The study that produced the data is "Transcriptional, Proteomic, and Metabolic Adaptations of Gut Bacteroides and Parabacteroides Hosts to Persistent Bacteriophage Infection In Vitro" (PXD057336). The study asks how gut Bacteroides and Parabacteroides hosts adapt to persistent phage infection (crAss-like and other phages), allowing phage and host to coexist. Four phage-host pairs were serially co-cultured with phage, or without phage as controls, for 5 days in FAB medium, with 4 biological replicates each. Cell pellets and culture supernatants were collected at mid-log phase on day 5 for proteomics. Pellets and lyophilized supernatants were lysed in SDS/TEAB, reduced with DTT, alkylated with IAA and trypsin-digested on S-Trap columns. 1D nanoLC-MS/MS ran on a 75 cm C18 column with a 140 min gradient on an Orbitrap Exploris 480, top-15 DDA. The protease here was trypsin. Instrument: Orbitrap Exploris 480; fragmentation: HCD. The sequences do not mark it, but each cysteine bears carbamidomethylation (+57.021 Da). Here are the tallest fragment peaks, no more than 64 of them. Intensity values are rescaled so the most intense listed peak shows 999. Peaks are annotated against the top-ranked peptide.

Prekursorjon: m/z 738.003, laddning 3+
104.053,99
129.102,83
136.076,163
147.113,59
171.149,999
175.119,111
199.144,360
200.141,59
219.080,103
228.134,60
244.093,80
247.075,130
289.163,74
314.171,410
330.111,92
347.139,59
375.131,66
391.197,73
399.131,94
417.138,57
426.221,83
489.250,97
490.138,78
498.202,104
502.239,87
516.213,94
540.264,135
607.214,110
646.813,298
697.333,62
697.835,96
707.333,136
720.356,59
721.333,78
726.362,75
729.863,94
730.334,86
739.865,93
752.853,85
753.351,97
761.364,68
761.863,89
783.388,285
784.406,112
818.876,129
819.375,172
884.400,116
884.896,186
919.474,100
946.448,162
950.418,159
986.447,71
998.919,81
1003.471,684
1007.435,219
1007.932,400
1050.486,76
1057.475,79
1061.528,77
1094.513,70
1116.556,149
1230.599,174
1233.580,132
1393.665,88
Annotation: y1+ at 175.119 | y2+ at 289.163 | y3+ at 426.221 | y4+ at 540.264 | y6+ at 726.362 | y7+ at 783.388 | y8+ at 946.448 | y9+ at 1003.471 | y9++ at 502.239 | y10+ at 1116.556 | y11+ at 1230.599 | y12+ at 1393.665 | y12++ at 697.333 | y13++ at 761.364 | y14++ at 818.876 | y15++ at 884.400 | y17++ at 1007.435 | b2+ at 199.144 | b3+ at 314.171 | y9-NH3+ at 986.447 | y13-NH3++ at 752.853 | y17-NH3++ at 998.919 | a2+ at 171.149 | internal NI-CO at 200.141 | internal DM-CO at 219.080 | internal NI at 228.134 | internal DQ at 244.093 | internal DM at 247.075 | internal MDQ at 375.131 | internal YNI at 391.197 | Imm-M at 104.053 | Imm-Y at 136.076 | y12++ isotope at 697.835 | y13-NH3++ isotope at 753.351 | y13++ isotope at 761.863 | y14++ isotope at 819.375 | y15++ isotope at 884.896 | y17++ isotope at 1007.932
Sequence: VVDMMDQYNIGYGSVNHNR, probability 0.99
Cleavages seen: 16 of 18 | Precursor neutral mass: 2210.987 Da | Residues the ladder does not order: S14-V15